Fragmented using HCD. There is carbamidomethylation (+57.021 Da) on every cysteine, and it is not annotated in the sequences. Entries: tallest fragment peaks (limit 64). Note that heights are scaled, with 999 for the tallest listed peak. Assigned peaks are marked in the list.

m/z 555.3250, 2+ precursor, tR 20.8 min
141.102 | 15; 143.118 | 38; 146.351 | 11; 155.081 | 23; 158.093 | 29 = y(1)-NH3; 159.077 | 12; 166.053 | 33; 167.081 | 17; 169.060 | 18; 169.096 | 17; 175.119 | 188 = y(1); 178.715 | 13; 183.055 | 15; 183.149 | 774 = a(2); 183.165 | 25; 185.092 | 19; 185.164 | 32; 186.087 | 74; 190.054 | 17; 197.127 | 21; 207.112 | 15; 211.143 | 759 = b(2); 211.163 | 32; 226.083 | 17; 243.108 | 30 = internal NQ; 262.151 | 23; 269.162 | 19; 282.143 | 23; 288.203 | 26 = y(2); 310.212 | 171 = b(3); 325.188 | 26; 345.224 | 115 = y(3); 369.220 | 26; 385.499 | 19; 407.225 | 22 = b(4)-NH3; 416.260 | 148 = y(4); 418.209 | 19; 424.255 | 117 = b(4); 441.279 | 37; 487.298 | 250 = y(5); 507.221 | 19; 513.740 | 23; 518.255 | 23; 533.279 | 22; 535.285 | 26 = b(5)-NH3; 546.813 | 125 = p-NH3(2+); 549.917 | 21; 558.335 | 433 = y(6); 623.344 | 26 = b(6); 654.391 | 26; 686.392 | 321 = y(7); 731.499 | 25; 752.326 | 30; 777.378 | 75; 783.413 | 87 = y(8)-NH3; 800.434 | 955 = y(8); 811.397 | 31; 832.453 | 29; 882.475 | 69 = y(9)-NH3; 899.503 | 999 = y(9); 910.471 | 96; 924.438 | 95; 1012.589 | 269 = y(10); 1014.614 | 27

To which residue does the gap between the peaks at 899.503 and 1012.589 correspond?
The residue mass of leucine or isoleucine (L/I) is 113.084, which matches the gap of 113.086.

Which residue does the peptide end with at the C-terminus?
Residue: arginine (R).

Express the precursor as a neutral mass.
Using (m/z − 1.00728) × 2, the mass is 1108.635 Da.

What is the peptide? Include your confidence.
PLVNQAAAGLR
Probability: 99%

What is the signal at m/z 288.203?
The peak at m/z 288.203 is y(2): the last 2 residues (LR), charge 1+.

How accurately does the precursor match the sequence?
We calculate m/z 555.3249, so the error is +0.1 ppm.

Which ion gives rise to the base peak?
What appears at m/z 899.503 is y(9), namely the last 9 residues (VNQAAAGLR), charge 1+.